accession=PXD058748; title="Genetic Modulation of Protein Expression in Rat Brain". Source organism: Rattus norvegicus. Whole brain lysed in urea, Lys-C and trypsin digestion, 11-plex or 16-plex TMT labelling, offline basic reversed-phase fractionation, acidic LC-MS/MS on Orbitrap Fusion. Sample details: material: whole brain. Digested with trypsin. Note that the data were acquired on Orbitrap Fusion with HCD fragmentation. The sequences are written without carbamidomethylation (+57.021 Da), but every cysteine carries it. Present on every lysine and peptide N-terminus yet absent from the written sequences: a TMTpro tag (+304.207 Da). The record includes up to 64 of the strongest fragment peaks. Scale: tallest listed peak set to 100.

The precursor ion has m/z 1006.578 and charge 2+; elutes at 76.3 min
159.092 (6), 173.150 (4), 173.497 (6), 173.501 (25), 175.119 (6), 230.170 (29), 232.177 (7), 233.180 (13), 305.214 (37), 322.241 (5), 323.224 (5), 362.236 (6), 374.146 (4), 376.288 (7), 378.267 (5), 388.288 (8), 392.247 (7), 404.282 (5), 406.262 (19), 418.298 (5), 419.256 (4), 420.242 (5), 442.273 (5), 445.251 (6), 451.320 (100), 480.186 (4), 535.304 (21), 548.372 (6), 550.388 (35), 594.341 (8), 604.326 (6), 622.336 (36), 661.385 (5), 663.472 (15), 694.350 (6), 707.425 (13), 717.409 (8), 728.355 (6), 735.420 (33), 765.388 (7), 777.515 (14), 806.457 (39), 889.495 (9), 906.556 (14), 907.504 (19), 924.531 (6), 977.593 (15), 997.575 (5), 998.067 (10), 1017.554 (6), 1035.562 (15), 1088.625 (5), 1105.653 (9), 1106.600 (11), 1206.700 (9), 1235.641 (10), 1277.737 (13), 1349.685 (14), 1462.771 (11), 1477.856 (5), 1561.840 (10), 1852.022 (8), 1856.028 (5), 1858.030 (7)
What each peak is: 451.320 -> y(1) | 550.388 -> y(2) | 663.472 -> y(3) | 777.515 -> y(4) | 906.556 -> y(5) | 977.593 -> y(6) | 1105.653 -> y(7) | 1206.700 -> y(8) | 1277.737 -> y(9) | 1477.856 -> y(11) | 406.262 -> b(1) | 535.304 -> b(2) | 622.336 -> b(3) | 735.420 -> b(4) | 806.457 -> b(5) | 907.504 -> b(6) | 1035.562 -> b(7) | 1106.600 -> b(8) | 1235.641 -> b(9) | 1349.685 -> b(10) | 1462.771 -> b(11) | 1561.840 -> b(12) | 1088.625 -> y(7)-17 | 604.326 -> b(3)-18 | 717.409 -> b(4)-18 | 889.495 -> b(6)-18 | 1017.554 -> b(7)-18 | 378.267 -> a(1) | 594.341 -> a(3) | 707.425 -> a(4) | 997.575 -> precursor-18^2 | 998.067 -> precursor-17^2 | 305.214 -> cleaved tag
Best candidate: TESIATQAENLVK [99%]
Modified residues: only the fixed ones
Elemental formula: C75[13C]14H152N18[15N]4O29
Calculated mass: 2011.1447 Da
Matched intensity: 72%
Cleavages seen: 12 of 12
Precursor neutral mass: 2011.141 Da
Stretches of unproven order: none